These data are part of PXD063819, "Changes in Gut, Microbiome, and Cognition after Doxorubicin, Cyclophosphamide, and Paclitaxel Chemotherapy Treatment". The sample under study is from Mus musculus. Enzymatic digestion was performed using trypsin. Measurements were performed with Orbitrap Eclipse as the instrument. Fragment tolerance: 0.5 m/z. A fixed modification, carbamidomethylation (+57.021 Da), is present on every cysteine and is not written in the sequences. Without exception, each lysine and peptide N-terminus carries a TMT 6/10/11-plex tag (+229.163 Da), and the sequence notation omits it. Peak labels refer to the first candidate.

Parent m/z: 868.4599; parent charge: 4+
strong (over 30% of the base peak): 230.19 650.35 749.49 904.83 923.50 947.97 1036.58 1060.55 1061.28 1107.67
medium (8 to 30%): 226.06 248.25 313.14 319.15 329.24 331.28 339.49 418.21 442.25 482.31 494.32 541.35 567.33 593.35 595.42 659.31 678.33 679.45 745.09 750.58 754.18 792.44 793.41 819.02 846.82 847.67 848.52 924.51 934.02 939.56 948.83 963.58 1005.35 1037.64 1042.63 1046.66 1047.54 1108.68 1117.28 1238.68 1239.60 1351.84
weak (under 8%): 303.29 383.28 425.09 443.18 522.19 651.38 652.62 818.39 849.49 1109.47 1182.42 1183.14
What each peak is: 303.29 = a1 | 329.24 = y3 | 331.28 = b1 | 442.25 = y4 | 443.18 = y4 isotope | 482.31 = b7^2 | 494.32 = b2 | 541.35 = y5 | 593.35 = b3 | 650.35 = b4 | 651.38 = b4 isotope | 678.33 = y6 | 749.49 = b5 | 750.58 = b5 isotope | 754.18 = b10^2 | 792.44 = y7 | 793.41 = y7 isotope | 818.39 = b11^2 | 848.52 = b6 | 849.49 = b6 isotope | 904.83 = b13^2 | 923.50 = y8 | 924.51 = y8 isotope | 947.97 = b14^2 | 963.58 = b7 | 1036.58 = y9 | 1037.64 = y9 isotope | 1060.55 = b16^2 | 1107.67 = y10 | 1108.68 = y10 isotope | 1117.28 = b17^2 | 1238.68 = y11 | 1239.60 = y11 isotope | 1351.84 = y12
Proposed peptide: TYVGVVDGEKEGDSPQLMAIMNHVLGPR (0.99)
Intensity explained: 67%
From protein: Villin-1 (Vil1, Q62468)
Protein's organism: Mus musculus